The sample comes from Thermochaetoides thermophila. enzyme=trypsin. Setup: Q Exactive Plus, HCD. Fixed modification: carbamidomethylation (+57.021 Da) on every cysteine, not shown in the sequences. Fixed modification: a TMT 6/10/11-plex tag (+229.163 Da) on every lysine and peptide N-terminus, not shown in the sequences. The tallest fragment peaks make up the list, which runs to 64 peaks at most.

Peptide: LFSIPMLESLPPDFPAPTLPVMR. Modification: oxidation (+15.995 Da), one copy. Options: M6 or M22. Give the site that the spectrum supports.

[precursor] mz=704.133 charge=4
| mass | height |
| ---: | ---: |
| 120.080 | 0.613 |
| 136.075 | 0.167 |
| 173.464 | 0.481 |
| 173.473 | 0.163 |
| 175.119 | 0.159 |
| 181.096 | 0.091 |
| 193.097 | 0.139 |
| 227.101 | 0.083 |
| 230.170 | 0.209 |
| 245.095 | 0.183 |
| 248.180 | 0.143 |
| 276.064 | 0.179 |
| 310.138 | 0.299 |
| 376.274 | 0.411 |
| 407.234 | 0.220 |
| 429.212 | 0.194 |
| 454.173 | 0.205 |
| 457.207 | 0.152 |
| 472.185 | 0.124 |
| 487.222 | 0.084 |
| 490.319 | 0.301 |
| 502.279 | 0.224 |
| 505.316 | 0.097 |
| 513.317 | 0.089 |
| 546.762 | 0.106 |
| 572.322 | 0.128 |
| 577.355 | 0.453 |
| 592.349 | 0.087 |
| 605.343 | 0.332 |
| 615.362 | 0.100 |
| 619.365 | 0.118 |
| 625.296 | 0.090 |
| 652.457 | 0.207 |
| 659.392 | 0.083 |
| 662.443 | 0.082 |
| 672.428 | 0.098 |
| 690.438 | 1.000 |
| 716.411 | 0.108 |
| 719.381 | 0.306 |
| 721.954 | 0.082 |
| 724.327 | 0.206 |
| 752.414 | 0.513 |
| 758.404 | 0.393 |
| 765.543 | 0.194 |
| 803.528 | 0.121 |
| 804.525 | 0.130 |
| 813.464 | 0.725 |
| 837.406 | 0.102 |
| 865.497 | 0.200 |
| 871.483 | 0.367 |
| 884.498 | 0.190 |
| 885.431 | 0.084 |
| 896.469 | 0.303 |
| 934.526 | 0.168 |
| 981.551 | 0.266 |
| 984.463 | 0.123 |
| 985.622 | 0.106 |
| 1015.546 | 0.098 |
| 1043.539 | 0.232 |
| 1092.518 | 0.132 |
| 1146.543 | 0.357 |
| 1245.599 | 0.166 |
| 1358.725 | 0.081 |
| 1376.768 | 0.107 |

The modification is assigned to M6: LFSIPM(ox)LESLPPDFPAPTLPVMR. A modification at M6 accounts for y13^2+ at 719.381, y7 at 813.464 and y9 at 981.551, whereas one at M22 does not.

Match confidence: very strong
Ions assigned: immonium F (120.080), y1 (175.119), intact tag (230.170), int(PPD) (310.138), y7^2+ (407.234), int(PPDF) (457.207), int(PM(ox)LE) (487.222), b2 (490.319), y4 (502.279), b3 (577.355), y5 (615.362), int(PPDFPA) (625.296), a4 (662.443), b4-18 (672.428), b4 (690.438), y6 (716.411), y13^2+ (719.381), y7 (813.464), y8 (884.498), b6 (934.526), y9 (981.551), b10 (1376.768)